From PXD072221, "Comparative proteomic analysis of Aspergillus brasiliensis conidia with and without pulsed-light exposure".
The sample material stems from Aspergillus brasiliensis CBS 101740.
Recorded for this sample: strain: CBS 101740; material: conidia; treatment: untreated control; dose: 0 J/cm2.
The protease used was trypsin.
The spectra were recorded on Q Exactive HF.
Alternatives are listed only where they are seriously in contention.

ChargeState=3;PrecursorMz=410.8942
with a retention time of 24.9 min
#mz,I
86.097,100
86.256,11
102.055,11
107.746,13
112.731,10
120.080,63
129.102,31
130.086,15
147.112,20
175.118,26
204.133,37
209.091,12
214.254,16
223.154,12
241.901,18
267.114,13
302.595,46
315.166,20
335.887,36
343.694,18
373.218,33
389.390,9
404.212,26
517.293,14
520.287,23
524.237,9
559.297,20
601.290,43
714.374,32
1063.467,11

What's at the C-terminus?
That is lysine (K).

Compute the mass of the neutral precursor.
The value is 1229.661 Da, the product of (m/z − 1.00728) and 3.

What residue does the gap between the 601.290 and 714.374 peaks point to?
Measured gap 113.084 versus residue mass 113.084: a match to leucine or isoleucine (L/I).

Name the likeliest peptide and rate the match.
  ISRDELLAEGK, 0.99

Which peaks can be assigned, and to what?
86.10 = Imm-L/I, 102.06 = Imm-E, 129.10 = y1-H2O, 130.09 = y1-NH3, 147.11 = y1, 204.13 = y2, 315.17 = y3-H2O, 404.21 = y4, 517.29 = y5, 559.30 = y10^2+, 601.29 = b5, 714.37 = b6

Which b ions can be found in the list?
b5 and b6.

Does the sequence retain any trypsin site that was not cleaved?
1 missed, following R3.

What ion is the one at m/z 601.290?
m/z 601.290 corresponds to b5, i.e. the first 5 residues (ISRDE), charge 1+.

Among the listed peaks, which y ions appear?
y1, y2, y4, y5 and y10.